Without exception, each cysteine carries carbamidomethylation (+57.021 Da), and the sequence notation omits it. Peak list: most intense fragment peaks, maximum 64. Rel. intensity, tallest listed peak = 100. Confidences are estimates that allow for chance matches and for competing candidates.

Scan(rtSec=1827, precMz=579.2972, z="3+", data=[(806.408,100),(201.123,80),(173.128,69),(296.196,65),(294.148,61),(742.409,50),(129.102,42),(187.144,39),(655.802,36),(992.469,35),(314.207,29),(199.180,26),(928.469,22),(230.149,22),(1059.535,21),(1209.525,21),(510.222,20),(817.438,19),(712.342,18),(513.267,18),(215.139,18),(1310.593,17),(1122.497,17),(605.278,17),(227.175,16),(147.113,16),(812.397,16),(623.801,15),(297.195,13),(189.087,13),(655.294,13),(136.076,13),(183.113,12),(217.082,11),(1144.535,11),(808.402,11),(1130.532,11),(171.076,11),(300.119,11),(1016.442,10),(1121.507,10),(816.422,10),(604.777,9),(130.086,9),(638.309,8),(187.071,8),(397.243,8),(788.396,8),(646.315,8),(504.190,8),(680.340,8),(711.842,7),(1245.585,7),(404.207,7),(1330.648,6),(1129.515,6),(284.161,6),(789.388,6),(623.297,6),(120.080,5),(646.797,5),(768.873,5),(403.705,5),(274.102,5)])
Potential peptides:
1) ISLLTSEGEPAKTDM[Oxidation]K | confident, 99%
Modifications: oxidation on M15
Monoisotopic mass: 1734.8710 Da
From protein: Mannose-1-phosphate guanyltransferase (SMACR_08304, A0A8S8ZQ17)
Protein positions: 442-457
Observed mass: 1734.870 Da
Ions assigned: y1-H2O at 129.102, y1-NH3 at 130.086, y1 at 147.113, int. TS-H2O at 171.076, a2 at 173.128, b2-H2O at 183.113, int. EG at 187.071, int. LT-CO at 187.144, int. TS at 189.087, int. LL-CO at 199.180, b2 at 201.123, int. LT at 215.139, int. SE at 217.082, int. LL at 227.175, y2-CH4SO at 230.149, int. SEG at 274.102, y2 at 294.148, b3-H2O at 296.196, b3 at 314.207, y7^2 at 403.705, y4 at 510.222, int. PAKTD at 513.267, y11^2 at 604.777, y12-CH4SO^2 at 623.297, y5 at 638.309, y12^2 at 655.294, y13^2 at 711.842, y7-CH4SO at 742.409, y7-H2O at 788.396, y7-NH3 at 789.388, y7 at 806.408, y9-CH4SO at 928.469, y9 at 992.469, y10 at 1121.507, y12-CH4SO at 1245.585

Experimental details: Source organism: Sordaria macrospora. Experimental condition: strain: R19027 (wild type); genotype: wild type; genome: PRJNA391581; material: mycelium; time: 7 days; medium: BMM liquid medium; method: trypsin digestion, pH 8. Proteins were digested with trypsin.